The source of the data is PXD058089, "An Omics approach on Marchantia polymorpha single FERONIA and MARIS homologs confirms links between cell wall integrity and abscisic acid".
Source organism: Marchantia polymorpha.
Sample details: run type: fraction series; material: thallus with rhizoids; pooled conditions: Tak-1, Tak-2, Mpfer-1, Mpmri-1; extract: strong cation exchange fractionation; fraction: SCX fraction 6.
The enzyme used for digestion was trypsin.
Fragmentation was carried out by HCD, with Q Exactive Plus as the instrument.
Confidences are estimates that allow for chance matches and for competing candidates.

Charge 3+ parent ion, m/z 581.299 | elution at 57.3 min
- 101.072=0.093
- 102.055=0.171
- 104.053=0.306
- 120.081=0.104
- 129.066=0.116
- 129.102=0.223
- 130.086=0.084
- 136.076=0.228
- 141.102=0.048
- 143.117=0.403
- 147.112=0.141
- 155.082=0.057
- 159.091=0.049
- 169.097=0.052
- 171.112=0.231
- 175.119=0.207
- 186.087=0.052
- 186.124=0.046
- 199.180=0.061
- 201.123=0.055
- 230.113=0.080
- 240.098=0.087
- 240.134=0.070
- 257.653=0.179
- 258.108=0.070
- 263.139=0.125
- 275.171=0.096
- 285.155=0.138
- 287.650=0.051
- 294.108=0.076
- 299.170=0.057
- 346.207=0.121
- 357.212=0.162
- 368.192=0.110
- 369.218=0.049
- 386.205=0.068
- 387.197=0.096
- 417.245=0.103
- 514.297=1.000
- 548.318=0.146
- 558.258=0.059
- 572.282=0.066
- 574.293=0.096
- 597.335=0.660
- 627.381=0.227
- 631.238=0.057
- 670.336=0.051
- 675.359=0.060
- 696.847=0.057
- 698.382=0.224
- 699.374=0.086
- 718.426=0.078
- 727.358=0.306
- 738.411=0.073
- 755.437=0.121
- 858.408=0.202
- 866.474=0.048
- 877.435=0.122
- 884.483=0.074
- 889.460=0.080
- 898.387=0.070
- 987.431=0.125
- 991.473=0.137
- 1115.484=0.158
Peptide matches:
1. KIDPESGMEQLPAAGAK: 0.99
Mods: none; Elemental formula: C74H124N20O26S; Calculated monoisotopic mass: 1740.8716 Da; Share of listed intensity explained: 53%; Species: Marchantia polymorpha; Precursor neutral mass: 1740.875 Da; Stretches of unproven order: K1-D3, P4-S6, G15-A16
Fragment assignments:
mz,ion
147.11,y1+
275.17,y3+
346.21,y4+
417.25,y5+
514.30,y6+
257.65,y6++
627.38,y7+
755.44,y8+
884.48,y9+
357.21,b3+
670.34,b6+
727.36,b7+
858.41,b8+
987.43,b9+
558.26,b10++
129.10,y1-H2O+
130.09,y1-NH3+
201.12,y2-NH3+
738.41,y8-NH3+
866.47,y9-H2O+
129.07,int. AG
141.10,int. PA-CO
169.10,int. PA
230.11,int. EQ-CO
240.10,int. EQ-H2O
240.13,int. PAA
258.11,int. EQ
368.19,int. PAAGA
631.24,int. PESGME
101.07,immonium Q
102.06,immonium E
104.05,immonium M